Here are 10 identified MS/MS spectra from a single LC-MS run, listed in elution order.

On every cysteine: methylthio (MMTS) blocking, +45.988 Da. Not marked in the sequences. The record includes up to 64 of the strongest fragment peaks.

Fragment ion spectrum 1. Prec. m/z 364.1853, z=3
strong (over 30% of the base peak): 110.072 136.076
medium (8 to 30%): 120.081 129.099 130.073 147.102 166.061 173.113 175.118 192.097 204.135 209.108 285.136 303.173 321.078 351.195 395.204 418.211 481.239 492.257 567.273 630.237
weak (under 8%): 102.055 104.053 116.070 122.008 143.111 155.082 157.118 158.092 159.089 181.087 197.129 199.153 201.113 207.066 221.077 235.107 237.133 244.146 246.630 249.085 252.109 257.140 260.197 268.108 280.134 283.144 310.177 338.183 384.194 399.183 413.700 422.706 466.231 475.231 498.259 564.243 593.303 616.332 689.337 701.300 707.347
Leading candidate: VFHNTPGYR
ID confidence: 99%
Molecular formula: C50H71N15O13; Theoretical neutral mass: 1089.5356 Da; Intensity explained: 45%
Peak labels: 110.07 imm(H); 120.08 imm(F); 136.08 imm(Y); 155.08 PG internal; 158.09 y1-NH3; 175.12 y1; 246.63 y4²⁺; 252.11 HN internal; 257.14 FH-CO internal; 285.14 FH internal; 338.18 y2; 395.20 y3; 413.70 y7-H2O²⁺; 422.71 y7²⁺; 475.23 y4-NH3; 492.26 y4; 593.30 y5; 689.34 y6-H2O; 707.35 y6

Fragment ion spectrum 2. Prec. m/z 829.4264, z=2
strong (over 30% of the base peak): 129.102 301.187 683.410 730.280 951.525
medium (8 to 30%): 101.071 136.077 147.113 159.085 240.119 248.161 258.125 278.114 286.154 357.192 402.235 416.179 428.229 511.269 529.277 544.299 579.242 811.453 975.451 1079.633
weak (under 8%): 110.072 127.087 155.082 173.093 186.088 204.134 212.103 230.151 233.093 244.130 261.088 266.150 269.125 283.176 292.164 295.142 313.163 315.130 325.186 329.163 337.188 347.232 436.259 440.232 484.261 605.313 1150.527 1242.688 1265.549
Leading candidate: TGQEYKPGNPPAAVTK
ID confidence: 90%
Molecular formula: C73H116N20O24; Theoretical neutral mass: 1656.8471 Da; Intensity explained: 44%
Peak labels: 101.07 imm(Q); 129.10 y1-H2O; 136.08 imm(Y); 147.11 y1; 230.15 y2-H2O; 248.16 y2; 266.15 PPA internal; 269.13 b3-H2O; 283.18 KPG internal; 315.13 GQE internal; 337.19 PPAA internal; 347.23 y3; 416.18 b4; 436.26 PPAAV internal; 579.24 b5; 683.41 y7; 951.53 y10; 975.45 b9; 1079.63 y11; 1242.69 y12

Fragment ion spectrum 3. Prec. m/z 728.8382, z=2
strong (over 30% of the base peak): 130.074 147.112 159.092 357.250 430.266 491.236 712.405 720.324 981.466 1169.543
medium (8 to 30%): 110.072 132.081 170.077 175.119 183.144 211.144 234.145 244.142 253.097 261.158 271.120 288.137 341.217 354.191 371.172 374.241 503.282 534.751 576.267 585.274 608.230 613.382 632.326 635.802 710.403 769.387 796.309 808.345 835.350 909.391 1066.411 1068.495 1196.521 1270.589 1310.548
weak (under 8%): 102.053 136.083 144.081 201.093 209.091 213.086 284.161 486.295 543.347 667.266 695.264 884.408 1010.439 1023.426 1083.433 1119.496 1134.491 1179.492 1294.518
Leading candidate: WTTSPDHEELNK
ID confidence: 99%
Molecular formula: C63H93N17O23; Theoretical neutral mass: 1455.6630 Da; Intensity explained: 52%
Peak labels: 110.07 imm(H); 147.11 y1; 159.09 imm(W); 213.09 PD internal; 261.16 y2; 288.14 b2; 371.17 b3-H2O; 374.24 y3; 491.24 y8²⁺; 503.28 y4; 534.75 y9²⁺; 576.27 y10-H2O²⁺; 585.27 y10²⁺; 608.23 PDHEE internal; 632.33 y5; 635.80 y11²⁺; 720.32 parent-NH3²⁺; 769.39 y6; 884.41 y7; 981.47 y8; 1068.50 y9; 1083.43 b9; 1169.54 y10; 1196.52 b10; 1270.59 y11; 1310.55 b11

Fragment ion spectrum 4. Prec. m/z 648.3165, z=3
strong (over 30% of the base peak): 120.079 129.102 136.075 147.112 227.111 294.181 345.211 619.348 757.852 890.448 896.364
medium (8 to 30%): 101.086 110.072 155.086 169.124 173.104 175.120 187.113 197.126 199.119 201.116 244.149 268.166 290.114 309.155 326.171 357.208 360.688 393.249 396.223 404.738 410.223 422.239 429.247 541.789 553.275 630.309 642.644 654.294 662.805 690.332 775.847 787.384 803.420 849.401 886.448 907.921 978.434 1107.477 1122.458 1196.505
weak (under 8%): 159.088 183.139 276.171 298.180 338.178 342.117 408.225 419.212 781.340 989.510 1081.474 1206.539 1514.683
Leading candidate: KDGKPPNVEEDDPEVFK
ID confidence: 99%
Molecular formula: C85H131N21O31; Theoretical neutral mass: 1941.9320 Da; Intensity explained: 52%
Peak labels: 120.08 imm(F); 129.10 y1-H2O; 147.11 y1; 197.13 y3²⁺; 276.17 y2-H2O; 294.18 y2; 309.16 PPN internal; 326.17 PEV internal; 360.69 b7-NH3²⁺; 393.25 y3; 408.23 PPNV internal; 410.22 b8-NH3²⁺; 429.25 b4; 619.35 y5; 642.64 parent-NH3³⁺; 654.29 b12-NH3²⁺; 662.81 b12²⁺; 757.85 y13²⁺; 775.85 b14²⁺; 849.40 y7; 907.92 y16²⁺; 978.43 y8; 1107.48 y9; 1206.54 y10; 1514.68 y13

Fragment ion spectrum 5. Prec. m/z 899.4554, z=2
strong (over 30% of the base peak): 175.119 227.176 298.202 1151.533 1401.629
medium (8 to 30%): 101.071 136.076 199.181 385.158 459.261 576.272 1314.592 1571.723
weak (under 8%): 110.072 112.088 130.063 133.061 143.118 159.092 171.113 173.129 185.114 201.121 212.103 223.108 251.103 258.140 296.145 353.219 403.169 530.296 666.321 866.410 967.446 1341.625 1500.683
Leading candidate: IIAVSYPSTAEEQSFR
ID confidence: 99%
Molecular formula: C80H124N20O27; Theoretical neutral mass: 1796.8945 Da; Intensity explained: 72%
Peak labels: 101.07 imm(Q); 112.09 imm(R-NH3); 136.08 imm(Y); 143.12 AV-CO internal; 171.11 AV internal; 175.12 y1; 199.18 a2; 223.11 SY-CO internal; 227.18 b2; 251.10 SY internal; 576.27 y10²⁺; 666.32 y5; 866.41 y7; 967.45 y8; 1151.53 y10; 1314.59 y11; 1401.63 y12; 1500.68 y13; 1571.72 y14

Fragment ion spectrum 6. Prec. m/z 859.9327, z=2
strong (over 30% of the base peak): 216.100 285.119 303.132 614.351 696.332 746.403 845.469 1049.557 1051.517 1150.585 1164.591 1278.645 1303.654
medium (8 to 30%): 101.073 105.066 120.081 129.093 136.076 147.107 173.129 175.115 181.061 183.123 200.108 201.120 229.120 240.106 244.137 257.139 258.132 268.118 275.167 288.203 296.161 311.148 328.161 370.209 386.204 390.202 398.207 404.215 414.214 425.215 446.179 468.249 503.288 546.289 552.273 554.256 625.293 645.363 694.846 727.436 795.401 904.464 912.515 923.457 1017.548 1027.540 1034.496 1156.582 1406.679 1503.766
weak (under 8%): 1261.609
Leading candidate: SQSIFEDGQLPIEQK
ID confidence: 99%
Molecular formula: C75H119N19O27; Theoretical neutral mass: 1717.8523 Da; Intensity explained: 37%
Peak labels: 120.08 imm(F); 216.10 b2; 275.17 y2; 285.12 b3-H2O; 303.13 b3; 386.20 y3-H2O; 390.20 IFE internal; 398.21 b4-H2O; 404.22 y3; 468.25 PIEQ internal; 614.35 y5; 727.44 y6; 912.52 y8; 1027.54 y9; 1156.58 y10; 1303.65 y11; 1503.77 y13

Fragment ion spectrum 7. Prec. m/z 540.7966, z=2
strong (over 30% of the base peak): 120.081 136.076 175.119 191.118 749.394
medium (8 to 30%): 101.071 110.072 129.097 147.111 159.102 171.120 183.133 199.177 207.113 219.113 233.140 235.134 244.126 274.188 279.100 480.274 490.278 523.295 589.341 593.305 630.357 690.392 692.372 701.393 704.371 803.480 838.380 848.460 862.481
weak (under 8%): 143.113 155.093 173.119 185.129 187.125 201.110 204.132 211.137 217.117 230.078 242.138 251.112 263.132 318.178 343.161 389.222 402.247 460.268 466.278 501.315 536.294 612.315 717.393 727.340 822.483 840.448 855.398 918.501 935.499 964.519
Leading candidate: AFIGVGFVDR
ID confidence: 99%
Molecular formula: C51H77N13O13; Theoretical neutral mass: 1079.5764 Da; Intensity explained: 38%
Peak labels: 120.08 imm(F); 175.12 y1; 191.12 a2; 219.11 b2; 389.22 b4; 593.31 y5; 692.37 b7; 749.39 y7; 862.48 y8

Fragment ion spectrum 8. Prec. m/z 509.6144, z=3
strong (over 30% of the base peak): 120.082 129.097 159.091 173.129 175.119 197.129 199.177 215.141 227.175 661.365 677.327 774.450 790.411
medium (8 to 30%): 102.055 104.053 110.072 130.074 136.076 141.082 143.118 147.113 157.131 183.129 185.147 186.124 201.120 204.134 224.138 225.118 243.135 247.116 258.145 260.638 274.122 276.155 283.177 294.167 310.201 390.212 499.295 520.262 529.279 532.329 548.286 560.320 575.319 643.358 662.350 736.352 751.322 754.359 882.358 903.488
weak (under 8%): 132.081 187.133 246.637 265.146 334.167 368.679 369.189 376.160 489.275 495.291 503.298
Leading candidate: RHPEFSIQLIMR
ID confidence: 99%
Molecular formula: C68H111N21O17S; Theoretical neutral mass: 1525.8188 Da; Intensity explained: 18%
Peak labels: 102.06 imm(E); 104.05 imm(M); 110.07 imm(H); 120.08 imm(F); 175.12 y1; 260.64 b4²⁺; 276.16 b2-H2O; 294.17 b2; 334.17 b5²⁺; 368.68 b6-H2O²⁺; 495.29 y8-H2O²⁺; 520.26 b4; 532.33 y4; 643.36 y5-NH3; 736.35 b6-H2O; 754.36 b6
Probable second peptide in the scan: QLITGLWGK (2+), giving 147.11 y1; 204.13 y2; 390.21 y3; 503.30 y4; 560.32 y5; 661.37 y6; 774.45 y7

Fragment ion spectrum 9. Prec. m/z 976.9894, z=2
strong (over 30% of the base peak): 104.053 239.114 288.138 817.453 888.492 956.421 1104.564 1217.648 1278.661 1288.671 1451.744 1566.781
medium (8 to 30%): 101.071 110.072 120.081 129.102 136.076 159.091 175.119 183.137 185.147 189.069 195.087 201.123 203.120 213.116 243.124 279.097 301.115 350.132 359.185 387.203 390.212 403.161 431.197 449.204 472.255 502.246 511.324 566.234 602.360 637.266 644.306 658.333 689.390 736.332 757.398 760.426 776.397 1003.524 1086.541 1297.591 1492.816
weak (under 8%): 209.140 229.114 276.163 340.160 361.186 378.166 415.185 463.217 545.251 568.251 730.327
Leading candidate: VGMVDYALESAGASVINTR
ID confidence: 99%
Molecular formula: C83H137N23O29S; Theoretical neutral mass: 1951.9673 Da; Intensity explained: 60%
Peak labels: 104.05 imm(M); 129.10 a2; 136.08 imm(Y); 175.12 y1; 189.07 GM internal; 276.16 y2; 279.10 DY internal; 288.14 b3; 350.13 DYA internal; 378.17 VDY internal; 387.20 b4; 390.21 y3; 403.16 GMVD internal; 449.20 VDYA internal; 463.22 DYAL internal; 602.36 y5; 689.39 y6; 736.33 b7; 760.43 y7; 817.45 y8; 888.49 y9; 1086.54 y11-H2O; 1104.56 y11; 1217.65 y12; 1288.67 y13; 1451.74 y14; 1566.78 y15

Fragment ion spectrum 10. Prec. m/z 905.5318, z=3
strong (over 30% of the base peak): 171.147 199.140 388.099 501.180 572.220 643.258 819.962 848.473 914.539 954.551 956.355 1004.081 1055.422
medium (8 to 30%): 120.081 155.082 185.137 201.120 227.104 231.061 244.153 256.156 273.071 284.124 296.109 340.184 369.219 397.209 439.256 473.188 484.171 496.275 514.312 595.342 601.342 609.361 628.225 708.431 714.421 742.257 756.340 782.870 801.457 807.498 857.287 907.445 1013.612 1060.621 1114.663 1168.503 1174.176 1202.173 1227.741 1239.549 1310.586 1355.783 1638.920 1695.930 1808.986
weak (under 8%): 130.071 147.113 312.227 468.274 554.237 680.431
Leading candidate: VVLGPELVVLGPGEQLTVLSLSGGRPK
ID confidence: 99%
Molecular formula: C123H212N32O36; Theoretical neutral mass: 2713.5742 Da; Intensity explained: 43%
Peak labels: 147.11 y1; 171.15 a2; 284.12 GPE internal; 312.23 b3; 340.18 PEL internal; 397.21 LGPE internal; 439.26 PELV internal; 514.31 y5; 595.34 b6; 601.34 y6; 680.43 a7; 708.43 b7; 714.42 y7; 801.46 y8; 807.50 b8; 819.96 y16²⁺; 848.47 y17²⁺; 914.54 y9; 954.55 y19²⁺; 1004.08 y20²⁺; 1013.61 y10; 1060.62 y21²⁺; 1114.66 y11; 1202.17 y24²⁺; 1227.74 y12; 1355.78 y13; 1638.92 y16; 1695.93 y17

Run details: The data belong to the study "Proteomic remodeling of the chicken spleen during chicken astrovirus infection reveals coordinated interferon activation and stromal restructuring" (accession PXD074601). The biological source of the sample is Gallus gallus. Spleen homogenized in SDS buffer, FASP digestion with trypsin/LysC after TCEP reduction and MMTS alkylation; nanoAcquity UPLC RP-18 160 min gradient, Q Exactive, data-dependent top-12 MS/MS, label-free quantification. Recorded for this sample: strain: specific-pathogen-free White Leghorn; material: spleen; time: 4 days post-infection. Proteins were proteolysed with trypsin. The data come from Q Exactive.